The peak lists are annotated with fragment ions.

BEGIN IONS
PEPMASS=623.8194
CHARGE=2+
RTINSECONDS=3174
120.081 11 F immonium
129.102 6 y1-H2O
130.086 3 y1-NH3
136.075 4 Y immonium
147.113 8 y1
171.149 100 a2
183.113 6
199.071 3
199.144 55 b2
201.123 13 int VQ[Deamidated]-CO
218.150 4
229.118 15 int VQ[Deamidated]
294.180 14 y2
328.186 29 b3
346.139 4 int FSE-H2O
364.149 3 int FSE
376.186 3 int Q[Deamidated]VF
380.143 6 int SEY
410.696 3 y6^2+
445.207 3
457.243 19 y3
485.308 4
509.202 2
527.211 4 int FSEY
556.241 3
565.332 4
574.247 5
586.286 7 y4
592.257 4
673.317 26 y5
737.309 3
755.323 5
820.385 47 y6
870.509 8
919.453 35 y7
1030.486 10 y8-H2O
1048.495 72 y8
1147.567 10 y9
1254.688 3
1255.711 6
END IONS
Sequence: VVQ[Deamidated]VFSEYFK - very high, 99%
Mods: deamidation on Q3 | Calculated mass: 1245.6281 Da | Error: -3.1 ppm | Backbone bonds with an ion: 9 of 9 | Protein: AP-1 complex subunit mu-1 (AP1M1, Q9BXS5) | Measured neutral mass: 1245.624 Da

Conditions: The biological source of the sample is Homo sapiens. Cleavage enzyme: trypsin. Fragmentation method: HCD.